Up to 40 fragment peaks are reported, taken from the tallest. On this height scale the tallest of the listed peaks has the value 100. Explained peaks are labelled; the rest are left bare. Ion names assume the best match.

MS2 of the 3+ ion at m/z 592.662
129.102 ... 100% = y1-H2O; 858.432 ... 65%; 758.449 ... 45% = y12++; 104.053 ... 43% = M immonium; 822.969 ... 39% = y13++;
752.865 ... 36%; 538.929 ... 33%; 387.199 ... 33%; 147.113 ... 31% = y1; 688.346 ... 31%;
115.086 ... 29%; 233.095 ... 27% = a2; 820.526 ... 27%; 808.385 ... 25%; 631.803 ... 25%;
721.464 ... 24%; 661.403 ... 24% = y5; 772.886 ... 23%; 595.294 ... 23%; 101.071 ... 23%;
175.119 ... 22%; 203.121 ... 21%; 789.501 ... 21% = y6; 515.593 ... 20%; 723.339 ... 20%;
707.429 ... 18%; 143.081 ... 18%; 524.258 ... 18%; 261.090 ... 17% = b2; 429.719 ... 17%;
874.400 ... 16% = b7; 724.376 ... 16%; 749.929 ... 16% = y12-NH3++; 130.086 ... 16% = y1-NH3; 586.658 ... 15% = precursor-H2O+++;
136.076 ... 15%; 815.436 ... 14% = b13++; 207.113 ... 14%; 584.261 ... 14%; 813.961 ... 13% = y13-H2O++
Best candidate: MENEKELIKSWLKK
Est. probability: 90%
Modifications: none
Chemical formula: C80H134N20O23S
Calculated mass: 1774.9651 Da
Share of listed intensity explained: 42%
Backbone bonds with an ion: 6 of 13
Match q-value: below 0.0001
Protein match: Uncharacterized protein (Amuc_1368, B2UKR9)
Residues: 1-14
Protein's organism: Akkermansia muciniphila
Measured neutral mass: 1774.964 Da
Order not shown by the fragments: N3-L7, S10-K13

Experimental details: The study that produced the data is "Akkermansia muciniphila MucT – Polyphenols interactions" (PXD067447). Sample origin: Akkermansia muciniphila ATCC BAA-835. Conditions of this sample: strain: MucT (ATCC BAA-835); material: cells; medium: basal medium; treatment: vehicle control; time: 12 h. Peptides were produced with trypsin as the protease. The fragmentation method was HCD, and the measurements were made on Orbitrap Exploris 480.